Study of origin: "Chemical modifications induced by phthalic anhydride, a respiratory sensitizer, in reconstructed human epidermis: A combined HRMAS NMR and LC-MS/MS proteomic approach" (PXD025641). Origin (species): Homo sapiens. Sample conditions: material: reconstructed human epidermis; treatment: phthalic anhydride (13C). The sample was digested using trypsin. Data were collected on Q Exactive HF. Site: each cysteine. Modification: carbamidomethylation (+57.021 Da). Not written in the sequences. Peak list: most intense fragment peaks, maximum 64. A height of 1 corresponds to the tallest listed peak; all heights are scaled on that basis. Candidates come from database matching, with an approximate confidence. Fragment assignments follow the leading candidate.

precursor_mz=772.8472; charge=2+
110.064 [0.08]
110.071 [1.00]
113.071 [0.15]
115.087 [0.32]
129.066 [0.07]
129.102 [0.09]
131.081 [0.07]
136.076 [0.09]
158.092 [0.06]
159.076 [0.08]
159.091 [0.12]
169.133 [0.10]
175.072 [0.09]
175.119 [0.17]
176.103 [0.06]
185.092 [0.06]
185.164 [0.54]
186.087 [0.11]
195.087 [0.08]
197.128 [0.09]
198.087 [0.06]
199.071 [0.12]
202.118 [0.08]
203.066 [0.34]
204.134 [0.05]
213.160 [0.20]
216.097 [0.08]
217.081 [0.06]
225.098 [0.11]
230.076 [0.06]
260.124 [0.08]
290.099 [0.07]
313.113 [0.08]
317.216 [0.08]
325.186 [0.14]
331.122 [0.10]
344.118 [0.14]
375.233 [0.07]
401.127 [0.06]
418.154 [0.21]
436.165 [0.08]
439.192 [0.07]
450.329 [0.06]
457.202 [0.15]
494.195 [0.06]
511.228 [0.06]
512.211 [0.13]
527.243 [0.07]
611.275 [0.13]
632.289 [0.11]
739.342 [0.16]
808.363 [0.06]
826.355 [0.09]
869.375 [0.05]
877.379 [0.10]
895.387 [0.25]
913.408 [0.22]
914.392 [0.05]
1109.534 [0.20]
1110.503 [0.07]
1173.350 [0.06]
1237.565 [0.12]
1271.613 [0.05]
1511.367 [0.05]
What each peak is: y(4) = 436.165 | y(6) = 632.289 | b(2) = 217.081 | b(5) = 512.211 | b(6) = 611.275 | b(7) = 739.342 | b(8) = 826.355 | b(9) = 913.408 | b(9)++ = 457.202 | b(11) = 1109.534 | b(12) = 1237.565 | y(2)-H2O = 203.066 | y(3)-H2O = 290.099 | y(4)-H2O = 418.154 | b(2)-H2O = 199.071 | b(5)-H2O = 494.195 | b(8)-H2O = 808.363 | b(9)-H2O = 895.387 | a(3) = 260.124 | internal-AS-CO = 131.081 | internal-AS = 159.076 | internal-PV-CO = 169.133 | internal-SS = 175.072 | internal-SP = 185.092 | internal-PV = 197.128 | internal-QS-H2O = 198.087 | internal-QS = 216.097 | internal-SH = 225.098 | internal-QSD-H2O = 313.113 | internal-PVQ = 325.186 | internal-QSD = 331.122 | internal-PVQSD = 527.243 | Imm-H = 110.071
Shortlist:
1. DTASHVQSSPVQSDS [secure]
Calculated mass: 1543.6750 Da
Mass error: +3.1 ppm
Protein match: Filaggrin (FLG, P20930)
Location: 3908-3922
Protein's organism: Homo sapiens
Observed mass: 1543.680 Da
Peptide ends: one end was not made by the enzyme
Residues the ladder does not order: D1-T2, A3-H5, P10-V11, S13-S15